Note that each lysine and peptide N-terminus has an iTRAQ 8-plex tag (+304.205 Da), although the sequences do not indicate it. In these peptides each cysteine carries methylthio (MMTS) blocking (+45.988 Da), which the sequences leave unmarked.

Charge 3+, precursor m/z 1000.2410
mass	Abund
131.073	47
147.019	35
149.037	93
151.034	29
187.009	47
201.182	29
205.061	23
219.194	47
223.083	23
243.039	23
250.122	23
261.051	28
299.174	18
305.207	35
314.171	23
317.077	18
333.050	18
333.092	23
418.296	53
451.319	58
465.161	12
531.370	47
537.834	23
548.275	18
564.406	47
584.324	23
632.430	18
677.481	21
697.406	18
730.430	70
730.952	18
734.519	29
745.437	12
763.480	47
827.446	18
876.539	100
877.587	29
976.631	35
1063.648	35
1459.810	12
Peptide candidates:
- IITMLPTSINAIEAYSGANGILK (prob. 0.90)
Mods: only the fixed ones | Calculated mass: 2997.7034 Da | Error: -0.7 ppm | Source protein: 3-hydroxyisobutyrate dehydrogenase, mitochondrial (HIBADH, P31937) | Residues: 99-121 | Stretches of unproven order: I2-T3, P6-Y15, S16-N19
Interpreted peaks:
- 299.174: internal INA
- 314.171: internal AIE
- 418.296: b1
- 451.319: y1
- 564.406: y2
- 632.430: b3
- 677.481: y3
- 734.519: y4
- 763.480: b4
- 876.539: b5
- 1063.648: y8

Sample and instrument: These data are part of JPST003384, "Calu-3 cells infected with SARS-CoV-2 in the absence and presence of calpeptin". The sample under study is from Homo sapiens. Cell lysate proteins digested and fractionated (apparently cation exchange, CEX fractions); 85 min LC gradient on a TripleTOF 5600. Sample details: strain: Calu-3; material: cells. The digesting enzyme was trypsin. The data come from TripleTOF 5600.